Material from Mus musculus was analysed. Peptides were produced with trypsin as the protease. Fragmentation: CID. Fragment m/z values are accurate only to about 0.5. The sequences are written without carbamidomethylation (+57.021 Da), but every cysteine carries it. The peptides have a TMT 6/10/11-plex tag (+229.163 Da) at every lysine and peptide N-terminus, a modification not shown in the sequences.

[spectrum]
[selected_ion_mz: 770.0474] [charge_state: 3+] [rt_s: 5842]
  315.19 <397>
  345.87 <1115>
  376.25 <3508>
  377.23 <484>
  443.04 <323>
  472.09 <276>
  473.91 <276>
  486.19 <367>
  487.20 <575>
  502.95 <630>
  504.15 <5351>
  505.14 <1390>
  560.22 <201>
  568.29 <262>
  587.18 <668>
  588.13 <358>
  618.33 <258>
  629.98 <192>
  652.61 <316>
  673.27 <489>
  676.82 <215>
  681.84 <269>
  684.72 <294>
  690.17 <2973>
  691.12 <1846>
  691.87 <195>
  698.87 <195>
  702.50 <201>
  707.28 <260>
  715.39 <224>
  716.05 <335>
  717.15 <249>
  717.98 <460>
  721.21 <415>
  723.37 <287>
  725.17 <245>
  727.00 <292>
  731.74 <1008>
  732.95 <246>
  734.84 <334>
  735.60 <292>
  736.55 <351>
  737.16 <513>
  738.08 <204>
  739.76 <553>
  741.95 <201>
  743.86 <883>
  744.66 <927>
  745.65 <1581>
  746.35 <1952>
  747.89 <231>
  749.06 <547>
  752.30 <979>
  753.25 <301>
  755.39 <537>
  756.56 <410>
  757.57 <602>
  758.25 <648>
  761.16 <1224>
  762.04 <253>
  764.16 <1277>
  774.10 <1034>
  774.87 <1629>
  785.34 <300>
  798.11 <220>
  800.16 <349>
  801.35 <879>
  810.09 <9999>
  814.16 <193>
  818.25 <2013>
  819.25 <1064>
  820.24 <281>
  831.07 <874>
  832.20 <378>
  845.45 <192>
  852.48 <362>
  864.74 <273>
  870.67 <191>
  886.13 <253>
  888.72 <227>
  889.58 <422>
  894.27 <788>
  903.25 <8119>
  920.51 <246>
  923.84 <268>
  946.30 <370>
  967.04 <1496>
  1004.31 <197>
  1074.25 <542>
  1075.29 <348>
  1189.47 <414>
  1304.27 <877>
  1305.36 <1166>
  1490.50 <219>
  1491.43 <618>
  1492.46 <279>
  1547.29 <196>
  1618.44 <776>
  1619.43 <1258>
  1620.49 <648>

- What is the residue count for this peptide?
  The peptide is 15 residues long.

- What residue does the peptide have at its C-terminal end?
  Lysine (K)

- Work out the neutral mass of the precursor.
  In daltons, 2307.120, from (m/z − 1.00728) × 3.

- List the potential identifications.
  IEDPFDQDDWGAWQK
Confidence: 0.99

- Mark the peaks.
    345.87 y3²⁺
  376.25 y1
  377.23 y1 M+1
  472.09 b2
  504.15 y2
  505.14 y2 M+1
  560.22 y7²⁺
  587.18 b3
  652.61 b9²⁺
  681.84 y9²⁺
  690.17 y3
  745.65 b10²⁺
  761.16 y4
  762.04 y4 M+1
  764.16 p-H2O³⁺
  774.10 b11²⁺
  810.09 b12²⁺
  818.25 y5
  819.25 y5 M+1
  831.07 b5
  832.20 b5 M+1
  903.25 b13²⁺
  946.30 b6
  967.04 b14²⁺
  1004.31 y6
  1074.25 b7
  1075.29 b7 M+1
  1189.47 b8
  1304.27 b9
  1490.50 b10
  1618.44 b12

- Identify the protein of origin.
  Alpha-enolase (Eno1, P17182), residues 292 to 306.

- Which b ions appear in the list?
  b2, b3, b5, b6, b7, b8, b9, b10, b11, b12, b13 and b14.

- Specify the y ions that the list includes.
  y1, y2, y3, y4, y5, y6, y7 and y9.

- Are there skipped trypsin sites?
  No, none.